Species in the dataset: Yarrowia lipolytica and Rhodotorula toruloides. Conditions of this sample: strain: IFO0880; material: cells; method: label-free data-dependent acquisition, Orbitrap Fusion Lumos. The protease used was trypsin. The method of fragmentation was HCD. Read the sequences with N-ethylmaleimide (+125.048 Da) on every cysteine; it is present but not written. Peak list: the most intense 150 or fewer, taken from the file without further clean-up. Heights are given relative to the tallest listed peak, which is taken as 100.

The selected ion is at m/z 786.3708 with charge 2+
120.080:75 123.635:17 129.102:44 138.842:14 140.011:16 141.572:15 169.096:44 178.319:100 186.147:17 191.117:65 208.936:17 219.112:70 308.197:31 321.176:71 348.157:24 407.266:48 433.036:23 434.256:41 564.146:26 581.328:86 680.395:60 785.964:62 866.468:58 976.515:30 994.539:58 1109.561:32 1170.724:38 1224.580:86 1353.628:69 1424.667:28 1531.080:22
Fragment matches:
321.176 → y(3)+
434.256 → y(4)+
581.328 → y(5)+
680.395 → y(6)+
866.468 → y(7)+
994.539 → y(8)+
1109.561 → y(9)+
1224.580 → y(10)+
1353.628 → y(11)+
1424.667 → y(12)+
219.112 → b(2)+
348.157 → b(3)+
129.102 → y(1)-H2O+
976.515 → y(8)-H2O+
191.117 → a(2)+
120.080 → imm F
Plausible peptides: {"FAEDDQWVFLSSK": 0.99}
Elemental formula: C73H102N16O23 | Theoretical neutral mass: 1570.7304 Da | Explained intensity: 65% | Bond coverage: 10 of 12 | Order taken from the database: S11-K13